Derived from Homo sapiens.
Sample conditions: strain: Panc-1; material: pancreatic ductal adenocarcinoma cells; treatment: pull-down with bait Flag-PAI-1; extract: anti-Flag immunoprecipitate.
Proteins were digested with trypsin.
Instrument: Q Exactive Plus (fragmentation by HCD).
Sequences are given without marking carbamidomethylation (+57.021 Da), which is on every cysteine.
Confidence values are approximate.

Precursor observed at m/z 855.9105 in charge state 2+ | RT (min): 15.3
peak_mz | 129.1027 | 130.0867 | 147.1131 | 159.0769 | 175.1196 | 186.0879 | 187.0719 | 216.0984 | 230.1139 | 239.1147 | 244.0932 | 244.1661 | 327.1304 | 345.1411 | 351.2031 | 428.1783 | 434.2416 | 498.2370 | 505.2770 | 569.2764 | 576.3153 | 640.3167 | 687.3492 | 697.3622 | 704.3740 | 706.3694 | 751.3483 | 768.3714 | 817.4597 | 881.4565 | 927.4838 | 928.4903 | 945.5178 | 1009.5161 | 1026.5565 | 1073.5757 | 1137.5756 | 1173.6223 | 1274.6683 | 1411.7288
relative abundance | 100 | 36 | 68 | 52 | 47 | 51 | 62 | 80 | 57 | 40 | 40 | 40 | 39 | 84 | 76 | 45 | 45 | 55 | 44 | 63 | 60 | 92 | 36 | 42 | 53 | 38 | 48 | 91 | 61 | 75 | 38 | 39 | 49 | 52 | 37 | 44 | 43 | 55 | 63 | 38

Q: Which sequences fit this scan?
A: TGGETQQQIQAAM(+15.99)GFK
Confidence: high

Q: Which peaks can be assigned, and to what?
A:
ion	m/z
y1	147.1131
y3	351.2031
y4	498.2370
y5	569.2764
y6	640.3167
y7	768.3714
y8	881.4565
y9	1009.5161
y10	1137.5756
b2	159.0769
b3	216.0984
b4	345.1411
y1-H2O	129.1027
y1-NH3	130.0867
y4-CH4SO	434.2416
y5-CH4SO	505.2770
y6-CH4SO	576.3153
y7-CH4SO	704.3740
y7-NH3	751.3483
y8-CH4SO	817.4597
y9-CH4SO	945.5178
y10-CH4SO	1073.5757
b4-H2O	327.1304
b5-H2O	428.1783
int GE	187.0719
int TQ	230.1139
int GGE	244.0932